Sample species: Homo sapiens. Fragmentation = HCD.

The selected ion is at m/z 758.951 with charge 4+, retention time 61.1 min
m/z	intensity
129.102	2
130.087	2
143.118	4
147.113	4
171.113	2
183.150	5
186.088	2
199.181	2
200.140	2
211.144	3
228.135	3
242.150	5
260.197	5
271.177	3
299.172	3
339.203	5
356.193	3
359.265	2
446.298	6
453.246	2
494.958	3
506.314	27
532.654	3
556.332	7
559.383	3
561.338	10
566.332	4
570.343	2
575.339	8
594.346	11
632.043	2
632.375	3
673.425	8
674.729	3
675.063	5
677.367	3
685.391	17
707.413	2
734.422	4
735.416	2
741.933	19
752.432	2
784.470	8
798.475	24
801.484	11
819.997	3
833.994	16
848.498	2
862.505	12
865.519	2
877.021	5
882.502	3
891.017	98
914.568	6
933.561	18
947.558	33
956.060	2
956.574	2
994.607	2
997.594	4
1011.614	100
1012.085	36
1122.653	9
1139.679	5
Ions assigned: [(147.113, "y1"), (260.197, "y2"), (359.265, "y3"), (446.298, "y4"), (559.383, "y5"), (673.425, "y6"), (801.484, "y7"), (914.568, "y8"), (1011.614, "y9"), (506.314, "y9++"), (1139.679, "y10"), (570.343, "y10++"), (685.391, "b12++"), (741.933, "b13++"), (494.958, "b13+++"), (798.475, "b14++"), (532.654, "b14+++"), (833.994, "b15++"), (556.332, "b15+++"), (862.505, "b16++"), (575.339, "b16+++"), (891.017, "b17++"), (594.346, "b17+++"), (947.558, "b18++"), (632.043, "b18+++"), (674.729, "b19+++"), (129.102, "y1-H2O"), (130.087, "y1-NH3"), (1122.653, "y10-NH3"), (561.338, "y10-H2O++"), (882.502, "b17-NH3++"), (143.118, "int. GI-CO"), (171.113, "int. GI"), (183.150, "int. PL-CO"), (186.088, "int. AGG"), (200.140, "int. NL-CO"), (211.144, "int. PL"), (228.135, "int. NL"), (242.150, "int. IQ"), (299.172, "int. GIQ"), (339.203, "int. IQP"), (356.193, "int. LQN"), (453.246, "int. PLQN"), (566.332, "int. PLQNL"), (632.375, "b18+++ isotope"), (675.063, "b19+++ isotope")]
Top hit: PKKRASVRMISDLIAGGIQPLQNLSVLK
Certainty: 0.99
Molecular formula: C134H238N40O37S
Calculated mass: 3031.7692 Da
Share of listed intensity explained: 83%
Bonds covered: 16 of 27
Source protein: Maleylacetoacetate isomerase (GSTZ1, O43708)
Protein positions: 93-120
Observed mass: 3031.775 Da
Stretches of unproven order: P1-D12